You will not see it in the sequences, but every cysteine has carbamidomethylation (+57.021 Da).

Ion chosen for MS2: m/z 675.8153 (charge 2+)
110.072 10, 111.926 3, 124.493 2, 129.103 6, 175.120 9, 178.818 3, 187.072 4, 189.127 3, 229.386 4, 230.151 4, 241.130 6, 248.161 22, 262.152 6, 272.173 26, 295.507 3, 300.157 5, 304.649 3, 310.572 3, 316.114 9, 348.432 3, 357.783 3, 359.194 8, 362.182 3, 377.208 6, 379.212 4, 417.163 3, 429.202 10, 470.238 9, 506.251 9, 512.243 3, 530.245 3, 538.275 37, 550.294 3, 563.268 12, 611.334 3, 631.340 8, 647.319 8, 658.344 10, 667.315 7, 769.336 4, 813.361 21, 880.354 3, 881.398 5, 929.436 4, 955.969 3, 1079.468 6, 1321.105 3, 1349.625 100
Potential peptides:
  TRPDMPN(deam)HEPR [50%]
Observed mass: 1349.616 Da
Fragment ions:
538.275  y4
272.173  y2
813.361  b7
110.072  immonium H
470.238  b4
175.120  y1
241.130  b2-NH3
1079.468  b9
881.398  y7

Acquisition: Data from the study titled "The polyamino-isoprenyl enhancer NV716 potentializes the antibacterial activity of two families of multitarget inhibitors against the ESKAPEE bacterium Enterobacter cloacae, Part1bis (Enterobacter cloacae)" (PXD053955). Species: Enterobacter cloacae. Sample conditions: strain: ATCC 23355; material: cell lysate; extract: streptavidin enrichment of click-labelled proteins. Protein cleavage by trypsin. Instrument: Q Exactive Plus. The peak lists were processed by MaxQuant, which moves fragments of known charge to their 1+ m/z.